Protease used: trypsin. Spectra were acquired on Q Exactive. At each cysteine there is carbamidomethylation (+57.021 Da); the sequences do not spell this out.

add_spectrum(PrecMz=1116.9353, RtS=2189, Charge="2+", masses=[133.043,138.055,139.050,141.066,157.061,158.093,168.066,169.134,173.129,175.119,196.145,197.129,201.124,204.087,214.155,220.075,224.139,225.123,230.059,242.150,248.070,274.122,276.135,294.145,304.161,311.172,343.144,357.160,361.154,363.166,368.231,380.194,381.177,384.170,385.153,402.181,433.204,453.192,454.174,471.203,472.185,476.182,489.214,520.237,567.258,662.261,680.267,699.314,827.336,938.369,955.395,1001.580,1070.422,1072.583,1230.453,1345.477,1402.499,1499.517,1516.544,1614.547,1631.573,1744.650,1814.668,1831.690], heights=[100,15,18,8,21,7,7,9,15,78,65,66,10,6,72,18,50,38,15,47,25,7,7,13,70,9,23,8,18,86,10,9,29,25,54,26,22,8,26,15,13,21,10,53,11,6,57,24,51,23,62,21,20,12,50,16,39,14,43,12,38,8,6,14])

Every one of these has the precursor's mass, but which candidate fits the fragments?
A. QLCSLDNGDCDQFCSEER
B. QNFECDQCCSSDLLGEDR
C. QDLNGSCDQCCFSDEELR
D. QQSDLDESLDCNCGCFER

Answer: A

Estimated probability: 99%
Labelled peaks: 133.043 -> imm(C(cam)) | 175.119 -> y1 | 214.155 -> a2 | 304.161 -> y2 | 955.395 -> y7 | 680.267 -> y5 | 385.153 -> b3-NH3 | 520.237 -> y4 | 827.336 -> y6 | 224.139 -> b2-H2O | 1230.453 -> y9 | 242.150 -> b2 | 1516.544 -> y12 | 1402.499 -> y11 | 1631.573 -> y13 | 225.123 -> b2-NH3 | 402.181 -> b3 | 248.070 -> internal-CS | 384.170 -> b3-H2O | 699.314 -> b6-H2O | 343.144 -> internal-LCS-H2O | 938.369 -> y7-NH3 | 433.204 -> y3 | 476.182 -> internal-CSLD | 1070.422 -> y8 | 220.075 -> internal-CS-CO | 361.154 -> internal-LCS | 1345.477 -> y10 | 471.203 -> b4-H2O | 173.129 -> internal-SL-CO | 230.059 -> internal-CS-H2O | 1831.690 -> y15 | 1499.517 -> y12-NH3 | 472.185 -> b4-NH3 | 1614.547 -> y13-NH3 | 201.124 -> internal-SL | 489.214 -> b4 | 1744.650 -> y14 | 274.122 -> internal-LC | 158.093 -> y1-NH3 | 276.135 -> internal-QF | 1814.668 -> y15-NH3 | 662.261 -> y5-H2O